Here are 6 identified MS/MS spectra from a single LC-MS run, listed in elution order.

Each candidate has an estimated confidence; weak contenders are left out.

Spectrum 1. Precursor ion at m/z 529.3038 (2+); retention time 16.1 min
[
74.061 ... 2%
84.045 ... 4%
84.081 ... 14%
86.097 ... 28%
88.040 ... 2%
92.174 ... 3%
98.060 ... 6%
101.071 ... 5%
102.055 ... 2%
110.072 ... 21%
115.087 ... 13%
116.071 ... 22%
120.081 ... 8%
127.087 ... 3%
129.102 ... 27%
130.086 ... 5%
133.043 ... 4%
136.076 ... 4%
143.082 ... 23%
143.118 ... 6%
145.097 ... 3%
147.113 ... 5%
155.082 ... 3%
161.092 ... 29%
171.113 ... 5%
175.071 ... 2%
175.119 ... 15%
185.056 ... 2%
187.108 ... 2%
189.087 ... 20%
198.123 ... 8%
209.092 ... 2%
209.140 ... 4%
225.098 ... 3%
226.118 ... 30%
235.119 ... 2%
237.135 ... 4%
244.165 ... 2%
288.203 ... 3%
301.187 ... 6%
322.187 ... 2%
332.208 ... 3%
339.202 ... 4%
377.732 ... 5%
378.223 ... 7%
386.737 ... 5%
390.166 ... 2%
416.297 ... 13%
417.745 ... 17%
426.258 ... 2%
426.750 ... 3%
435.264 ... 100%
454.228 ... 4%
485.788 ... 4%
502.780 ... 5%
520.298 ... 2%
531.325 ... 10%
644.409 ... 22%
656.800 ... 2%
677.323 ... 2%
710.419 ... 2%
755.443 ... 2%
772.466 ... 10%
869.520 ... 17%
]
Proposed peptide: STPQLDKLR [99%]
Explained peaks:
[
74.061 ... 2% immonium T
84.045 ... 4% immonium Q-NH3
84.081 ... 14% immonium K-NH3
86.097 ... 28% immonium L/I
88.040 ... 2% immonium D
92.174 ... 3% unknown
98.060 ... 6% unknown
101.071 ... 5% immonium Q
102.055 ... 2% unknown
110.072 ... 21% unknown
115.087 ... 13% unknown
116.071 ... 22% unknown
120.081 ... 8% unknown
127.087 ... 3% unknown
129.102 ... 27% unknown
130.086 ... 5% unknown
133.043 ... 4% unknown
136.076 ... 4% unknown
143.082 ... 23% unknown
143.118 ... 6% unknown
145.097 ... 3% unknown
147.113 ... 5% unknown
155.082 ... 3% unknown
161.092 ... 29% a2
171.113 ... 5% unknown
175.071 ... 2% unknown
175.119 ... 15% y1
185.056 ... 2% unknown
187.108 ... 2% unknown
189.087 ... 20% b2
198.123 ... 8% int(PQ-CO)
209.092 ... 2% unknown
209.140 ... 4% unknown
225.098 ... 3% unknown
226.118 ... 30% int(PQ)
235.119 ... 2% unknown
237.135 ... 4% unknown
244.165 ... 2% unknown
288.203 ... 3% y2
301.187 ... 6% unknown
322.187 ... 2% unknown
332.208 ... 3% unknown
339.202 ... 4% int(PQL)
377.732 ... 5% y6-H2O 2+
378.223 ... 7% y6-NH3 2+
386.737 ... 5% y6 2+
390.166 ... 2% unknown
416.297 ... 13% y3
417.745 ... 17% unknown
426.258 ... 2% y7-H2O 2+
426.750 ... 3% y7-NH3 2+
435.264 ... 100% y7 2+
454.228 ... 4% int(PQLD)
485.788 ... 4% y8 2+
502.780 ... 5% unknown
520.298 ... 2% prec-H2O 2+
531.325 ... 10% y4
644.409 ... 22% y5
656.800 ... 2% unknown
677.323 ... 2% unknown
710.419 ... 2% unknown
755.443 ... 2% y6-NH3
772.466 ... 10% y6
869.520 ... 17% y7
]

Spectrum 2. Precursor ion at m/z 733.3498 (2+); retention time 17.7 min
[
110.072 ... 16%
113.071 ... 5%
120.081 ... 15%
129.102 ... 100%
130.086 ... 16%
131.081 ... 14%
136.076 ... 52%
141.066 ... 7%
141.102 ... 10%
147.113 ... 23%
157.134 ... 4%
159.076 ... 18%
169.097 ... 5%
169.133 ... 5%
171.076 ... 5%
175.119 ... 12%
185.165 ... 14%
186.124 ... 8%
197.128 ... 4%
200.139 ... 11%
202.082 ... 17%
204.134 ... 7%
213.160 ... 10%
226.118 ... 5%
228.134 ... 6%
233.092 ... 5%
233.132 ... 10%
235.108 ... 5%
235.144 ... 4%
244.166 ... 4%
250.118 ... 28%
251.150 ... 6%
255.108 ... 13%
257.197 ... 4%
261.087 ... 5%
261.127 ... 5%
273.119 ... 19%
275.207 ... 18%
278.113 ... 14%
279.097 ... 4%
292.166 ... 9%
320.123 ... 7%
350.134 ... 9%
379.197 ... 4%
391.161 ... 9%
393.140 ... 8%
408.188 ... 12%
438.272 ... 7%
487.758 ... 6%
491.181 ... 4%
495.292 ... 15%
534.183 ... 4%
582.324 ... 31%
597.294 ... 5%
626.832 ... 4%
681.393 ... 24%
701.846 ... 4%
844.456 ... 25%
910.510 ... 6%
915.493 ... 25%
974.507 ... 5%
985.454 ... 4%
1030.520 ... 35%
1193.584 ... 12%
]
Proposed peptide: ASNYDAYVSGYKK [99%]
Explained peaks:
[
110.072 ... 16% unknown
113.071 ... 5% unknown
120.081 ... 15% unknown
129.102 ... 100% y1-H2O
130.086 ... 16% y1-NH3
131.081 ... 14% a2
136.076 ... 52% immonium Y
141.066 ... 7% b2-H2O
141.102 ... 10% unknown
147.113 ... 23% y1
157.134 ... 4% unknown
159.076 ... 18% b2
169.097 ... 5% unknown
169.133 ... 5% unknown
171.076 ... 5% unknown
175.119 ... 12% unknown
185.165 ... 14% unknown
186.124 ... 8% unknown
197.128 ... 4% unknown
200.139 ... 11% unknown
202.082 ... 17% int(SN)
204.134 ... 7% unknown
213.160 ... 10% unknown
226.118 ... 5% unknown
228.134 ... 6% unknown
233.092 ... 5% unknown
233.132 ... 10% unknown
235.108 ... 5% int(AY)
235.144 ... 4% unknown
244.166 ... 4% unknown
250.118 ... 28% int(NY-CO)
251.150 ... 6% unknown
255.108 ... 13% b3-H2O
257.197 ... 4% y2-H2O
261.087 ... 5% unknown
261.127 ... 5% unknown
273.119 ... 19% b3
275.207 ... 18% y2
278.113 ... 14% int(NY)
279.097 ... 4% int(YD)
292.166 ... 9% int(YK)
320.123 ... 7% unknown
350.134 ... 9% int(YDA)
379.197 ... 4% unknown
391.161 ... 9% unknown
393.140 ... 8% int(NYD)
408.188 ... 12% unknown
438.272 ... 7% y3
487.758 ... 6% unknown
491.181 ... 4% unknown
495.292 ... 15% y4
534.183 ... 4% b5-NH3
582.324 ... 31% y5
597.294 ... 5% y10 2+
626.832 ... 4% unknown
681.393 ... 24% y6
701.846 ... 4% unknown
844.456 ... 25% y7
910.510 ... 6% unknown
915.493 ... 25% y8
974.507 ... 5% unknown
985.454 ... 4% unknown
1030.520 ... 35% y9
1193.584 ... 12% y10
]

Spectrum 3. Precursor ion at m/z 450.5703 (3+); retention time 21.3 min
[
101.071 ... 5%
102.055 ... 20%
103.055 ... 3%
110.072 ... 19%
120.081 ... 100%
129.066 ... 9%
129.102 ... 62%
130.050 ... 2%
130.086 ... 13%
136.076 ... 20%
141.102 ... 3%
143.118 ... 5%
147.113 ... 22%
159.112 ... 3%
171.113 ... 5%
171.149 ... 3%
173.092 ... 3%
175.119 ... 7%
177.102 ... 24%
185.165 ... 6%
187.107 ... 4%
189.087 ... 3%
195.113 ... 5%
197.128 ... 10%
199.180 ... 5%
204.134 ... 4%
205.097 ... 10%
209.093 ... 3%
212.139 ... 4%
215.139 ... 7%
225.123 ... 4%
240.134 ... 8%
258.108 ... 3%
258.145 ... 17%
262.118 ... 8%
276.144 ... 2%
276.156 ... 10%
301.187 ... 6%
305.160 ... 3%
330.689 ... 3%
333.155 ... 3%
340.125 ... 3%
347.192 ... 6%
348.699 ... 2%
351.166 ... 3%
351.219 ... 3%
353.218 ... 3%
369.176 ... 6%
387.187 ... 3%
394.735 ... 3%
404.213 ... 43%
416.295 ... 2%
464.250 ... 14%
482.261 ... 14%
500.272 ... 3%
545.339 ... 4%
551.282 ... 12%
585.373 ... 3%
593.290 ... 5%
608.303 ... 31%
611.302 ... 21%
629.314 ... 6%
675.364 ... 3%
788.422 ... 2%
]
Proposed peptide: ELKEEIGFGAEK [99%]
Explained peaks:
[
101.071 ... 5% int(GA-CO)
102.055 ... 20% a1
103.055 ... 3% unknown
110.072 ... 19% unknown
120.081 ... 100% immonium F
129.066 ... 9% int(GA)
129.102 ... 62% y1-H2O
130.050 ... 2% unknown
130.086 ... 13% y1-NH3
136.076 ... 20% unknown
141.102 ... 3% unknown
143.118 ... 5% int(IG-CO)
147.113 ... 22% y1
159.112 ... 3% unknown
171.113 ... 5% int(IG)
171.149 ... 3% unknown
173.092 ... 3% unknown
175.119 ... 7% unknown
177.102 ... 24% int(GF-CO)
185.165 ... 6% unknown
187.107 ... 4% unknown
189.087 ... 3% unknown
195.113 ... 5% unknown
197.128 ... 10% unknown
199.180 ... 5% unknown
204.134 ... 4% unknown
205.097 ... 10% int(GF)
209.093 ... 3% unknown
212.139 ... 4% unknown
215.139 ... 7% a2
225.123 ... 4% b2-H2O
240.134 ... 8% unknown
258.108 ... 3% int(GAE)
258.145 ... 17% y2-H2O
262.118 ... 8% int(GFG)
276.144 ... 2% y5 2+
276.156 ... 10% y2
301.187 ... 6% unknown
305.160 ... 3% unknown
330.689 ... 3% unknown
333.155 ... 3% int(GFGA)
340.125 ... 3% unknown
347.192 ... 6% y3
348.699 ... 2% unknown
351.166 ... 3% unknown
351.219 ... 3% unknown
353.218 ... 3% b3-H2O
369.176 ... 6% unknown
387.187 ... 3% y4-NH3
394.735 ... 3% unknown
404.213 ... 43% y4
416.295 ... 2% unknown
464.250 ... 14% unknown
482.261 ... 14% b4-H2O
500.272 ... 3% b4
545.339 ... 4% unknown
551.282 ... 12% y5
585.373 ... 3% unknown
593.290 ... 5% b11-H2O 2+
608.303 ... 31% y6
611.302 ... 21% b5-H2O
629.314 ... 6% b5
675.364 ... 3% unknown
788.422 ... 2% unknown
]

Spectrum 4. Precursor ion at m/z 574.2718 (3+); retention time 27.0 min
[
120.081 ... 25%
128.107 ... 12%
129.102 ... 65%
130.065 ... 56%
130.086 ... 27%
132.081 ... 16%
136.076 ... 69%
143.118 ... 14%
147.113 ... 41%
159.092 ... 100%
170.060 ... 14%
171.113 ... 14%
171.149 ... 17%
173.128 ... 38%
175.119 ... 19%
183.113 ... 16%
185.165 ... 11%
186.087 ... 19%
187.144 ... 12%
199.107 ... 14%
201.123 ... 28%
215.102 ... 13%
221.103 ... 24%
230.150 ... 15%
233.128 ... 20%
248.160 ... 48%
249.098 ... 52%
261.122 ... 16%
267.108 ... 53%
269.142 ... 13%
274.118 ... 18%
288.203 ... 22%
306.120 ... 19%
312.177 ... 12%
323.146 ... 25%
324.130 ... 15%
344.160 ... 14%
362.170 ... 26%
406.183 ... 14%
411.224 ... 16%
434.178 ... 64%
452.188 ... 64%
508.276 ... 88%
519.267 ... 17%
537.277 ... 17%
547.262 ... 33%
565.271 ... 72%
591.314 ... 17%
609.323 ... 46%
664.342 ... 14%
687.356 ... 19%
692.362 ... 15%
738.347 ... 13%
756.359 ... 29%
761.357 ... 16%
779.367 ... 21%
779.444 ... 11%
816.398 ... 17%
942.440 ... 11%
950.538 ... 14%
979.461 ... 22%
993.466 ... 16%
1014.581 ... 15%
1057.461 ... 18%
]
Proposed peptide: EHGQIVDWM(ox)TPYTK [99%]
Explained peaks:
[
120.081 ... 25% unknown
128.107 ... 12% unknown
129.102 ... 65% y1-H2O
130.065 ... 56% unknown
130.086 ... 27% y1-NH3
132.081 ... 16% unknown
136.076 ... 69% immonium Y
143.118 ... 14% unknown
147.113 ... 41% y1
159.092 ... 100% immonium W
170.060 ... 14% unknown
171.113 ... 14% int(TP-CO)
171.149 ... 17% unknown
173.128 ... 38% unknown
175.119 ... 19% unknown
183.113 ... 16% unknown
185.165 ... 11% unknown
186.087 ... 19% int(GQ)
187.144 ... 12% unknown
199.107 ... 14% int(TP)
201.123 ... 28% unknown
215.102 ... 13% int(VD)
221.103 ... 24% unknown
230.150 ... 15% y2-H2O
233.128 ... 20% int(PY-CO)
248.160 ... 48% y2
249.098 ... 52% b2-H2O
261.122 ... 16% int(PY)
267.108 ... 53% b2
269.142 ... 13% unknown
274.118 ... 18% unknown
288.203 ... 22% unknown
306.120 ... 19% b3-H2O
312.177 ... 12% unknown
323.146 ... 25% int(HGQ)
324.130 ... 15% b3
344.160 ... 14% int(TPY-H2O)
362.170 ... 26% int(TPY)
406.183 ... 14% unknown
411.224 ... 16% y3
434.178 ... 64% b4-H2O
452.188 ... 64% b4
508.276 ... 88% y4
519.267 ... 17% unknown
537.277 ... 17% a5
547.262 ... 33% b5-H2O
565.271 ... 72% b5
591.314 ... 17% y5-H2O
609.323 ... 46% y5
664.342 ... 14% b6
687.356 ... 19% unknown
692.362 ... 15% y6-CH4SO
738.347 ... 13% y6-H2O
756.359 ... 29% y6
761.357 ... 16% b7-H2O
779.367 ... 21% b7
779.444 ... 11% unknown
816.398 ... 17% unknown
942.440 ... 11% y7
950.538 ... 14% unknown
979.461 ... 22% unknown
993.466 ... 16% y8-CH4SO
1014.581 ... 15% unknown
1057.461 ... 18% y8
]

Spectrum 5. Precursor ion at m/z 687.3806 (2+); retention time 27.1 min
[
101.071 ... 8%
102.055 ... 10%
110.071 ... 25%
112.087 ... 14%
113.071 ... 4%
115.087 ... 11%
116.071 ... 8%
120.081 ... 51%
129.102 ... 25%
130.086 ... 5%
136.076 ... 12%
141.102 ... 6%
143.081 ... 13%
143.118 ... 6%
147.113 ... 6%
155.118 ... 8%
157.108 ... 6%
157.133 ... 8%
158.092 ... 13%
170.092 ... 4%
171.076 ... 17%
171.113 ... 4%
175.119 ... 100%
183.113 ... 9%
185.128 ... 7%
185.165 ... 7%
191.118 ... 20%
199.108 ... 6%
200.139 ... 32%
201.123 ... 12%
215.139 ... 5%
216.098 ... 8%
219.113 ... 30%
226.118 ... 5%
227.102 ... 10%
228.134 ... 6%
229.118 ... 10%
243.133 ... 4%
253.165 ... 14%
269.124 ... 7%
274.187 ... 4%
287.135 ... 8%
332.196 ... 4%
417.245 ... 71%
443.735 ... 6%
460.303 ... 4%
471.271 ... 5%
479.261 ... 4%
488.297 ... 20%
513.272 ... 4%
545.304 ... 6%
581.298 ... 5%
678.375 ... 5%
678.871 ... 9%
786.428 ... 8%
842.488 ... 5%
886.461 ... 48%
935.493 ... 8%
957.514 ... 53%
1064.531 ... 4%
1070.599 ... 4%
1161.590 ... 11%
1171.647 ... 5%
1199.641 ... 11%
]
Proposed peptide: FALRPSAVDLER [99%]
Explained peaks:
[
101.071 ... 8% unknown
102.055 ... 10% immonium E
110.071 ... 25% unknown
112.087 ... 14% immonium R-NH3
113.071 ... 4% unknown
115.087 ... 11% unknown
116.071 ... 8% unknown
120.081 ... 51% immonium F
129.102 ... 25% unknown
130.086 ... 5% unknown
136.076 ... 12% unknown
141.102 ... 6% unknown
143.081 ... 13% unknown
143.118 ... 6% int(AV-CO)
147.113 ... 6% unknown
155.118 ... 8% unknown
157.108 ... 6% y1-H2O
157.133 ... 8% int(AL-CO)
158.092 ... 13% y1-NH3
170.092 ... 4% unknown
171.076 ... 17% unknown
171.113 ... 4% int(AV)
175.119 ... 100% y1
183.113 ... 9% unknown
185.128 ... 7% int(AL)
185.165 ... 7% unknown
191.118 ... 20% a2
199.108 ... 6% unknown
200.139 ... 32% unknown
201.123 ... 12% int(DL-CO)
215.139 ... 5% int(LE-CO)
216.098 ... 8% unknown
219.113 ... 30% b2
226.118 ... 5% unknown
227.102 ... 10% unknown
228.134 ... 6% unknown
229.118 ... 10% int(DL)
243.133 ... 4% int(LE)
253.165 ... 14% unknown
269.124 ... 7% unknown
274.187 ... 4% unknown
287.135 ... 8% y2-NH3
332.196 ... 4% b3
417.245 ... 71% y3
443.735 ... 6% y8 2+
460.303 ... 4% a4
471.271 ... 5% b4-NH3
479.261 ... 4% b9 2+
488.297 ... 20% b4
513.272 ... 4% y9-NH3 2+
545.304 ... 6% unknown
581.298 ... 5% unknown
678.375 ... 5% prec-H2O 2+
678.871 ... 9% prec-NH3 2+
786.428 ... 8% unknown
842.488 ... 5% b8
886.461 ... 48% y8
935.493 ... 8% unknown
957.514 ... 53% b9
1064.531 ... 4% unknown
1070.599 ... 4% b10
1161.590 ... 11% unknown
1171.647 ... 5% a11
1199.641 ... 11% b11
]

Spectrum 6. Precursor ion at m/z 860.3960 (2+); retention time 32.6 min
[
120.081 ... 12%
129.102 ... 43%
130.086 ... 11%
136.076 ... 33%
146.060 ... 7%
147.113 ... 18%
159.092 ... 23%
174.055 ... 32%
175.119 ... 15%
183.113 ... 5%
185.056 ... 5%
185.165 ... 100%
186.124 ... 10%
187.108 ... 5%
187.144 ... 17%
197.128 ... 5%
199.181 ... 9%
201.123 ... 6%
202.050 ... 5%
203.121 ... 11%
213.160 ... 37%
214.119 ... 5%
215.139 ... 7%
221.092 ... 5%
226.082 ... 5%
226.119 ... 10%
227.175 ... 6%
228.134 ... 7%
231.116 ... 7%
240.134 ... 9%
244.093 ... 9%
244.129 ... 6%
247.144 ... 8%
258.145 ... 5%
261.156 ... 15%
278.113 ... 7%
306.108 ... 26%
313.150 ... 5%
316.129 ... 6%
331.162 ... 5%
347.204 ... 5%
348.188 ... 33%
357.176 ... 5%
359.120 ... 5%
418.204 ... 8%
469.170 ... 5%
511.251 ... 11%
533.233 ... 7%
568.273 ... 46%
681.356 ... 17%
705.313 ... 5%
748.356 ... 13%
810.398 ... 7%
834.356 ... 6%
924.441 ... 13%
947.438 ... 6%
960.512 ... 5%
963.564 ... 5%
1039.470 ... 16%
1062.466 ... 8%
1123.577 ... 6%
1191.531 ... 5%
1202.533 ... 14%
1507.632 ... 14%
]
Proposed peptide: TIWEQDLEQDDTAR [90%]
Explained peaks:
[
120.081 ... 12% unknown
129.102 ... 43% unknown
130.086 ... 11% unknown
136.076 ... 33% unknown
146.060 ... 7% unknown
147.113 ... 18% unknown
159.092 ... 23% immonium W
174.055 ... 32% unknown
175.119 ... 15% y1
183.113 ... 5% unknown
185.056 ... 5% unknown
185.165 ... 100% unknown
186.124 ... 10% unknown
187.108 ... 5% unknown
187.144 ... 17% a2
197.128 ... 5% b2-H2O
199.181 ... 9% unknown
201.123 ... 6% unknown
202.050 ... 5% unknown
203.121 ... 11% unknown
213.160 ... 37% unknown
214.119 ... 5% unknown
215.139 ... 7% b2
221.092 ... 5% unknown
226.082 ... 5% unknown
226.119 ... 10% unknown
227.175 ... 6% unknown
228.134 ... 7% unknown
231.116 ... 7% unknown
240.134 ... 9% unknown
244.093 ... 9% unknown
244.129 ... 6% unknown
247.144 ... 8% unknown
258.145 ... 5% unknown
261.156 ... 15% unknown
278.113 ... 7% unknown
306.108 ... 26% unknown
313.150 ... 5% unknown
316.129 ... 6% unknown
331.162 ... 5% unknown
347.204 ... 5% y3
348.188 ... 33% unknown
357.176 ... 5% unknown
359.120 ... 5% unknown
418.204 ... 8% unknown
469.170 ... 5% unknown
511.251 ... 11% unknown
533.233 ... 7% unknown
568.273 ... 46% unknown
681.356 ... 17% unknown
705.313 ... 5% y6
748.356 ... 13% unknown
810.398 ... 7% unknown
834.356 ... 6% y7
924.441 ... 13% unknown
947.438 ... 6% y8
960.512 ... 5% unknown
963.564 ... 5% unknown
1039.470 ... 16% unknown
1062.466 ... 8% y9
1123.577 ... 6% unknown
1191.531 ... 5% unknown
1202.533 ... 14% unknown
1507.632 ... 14% unknown
]

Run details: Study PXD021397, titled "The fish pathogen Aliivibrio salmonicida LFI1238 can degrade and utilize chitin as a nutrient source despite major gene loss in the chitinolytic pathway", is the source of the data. The sample originates from Aliivibrio salmonicida LFI1238. Sample conditions: strain: LFI1238; medium: minimal medium with 1% beta-chitin as sole carbon source; time: mid-exponential phase. Protein digestion was performed with trypsin. Spectra from Q Exactive, fragmentation method HCD.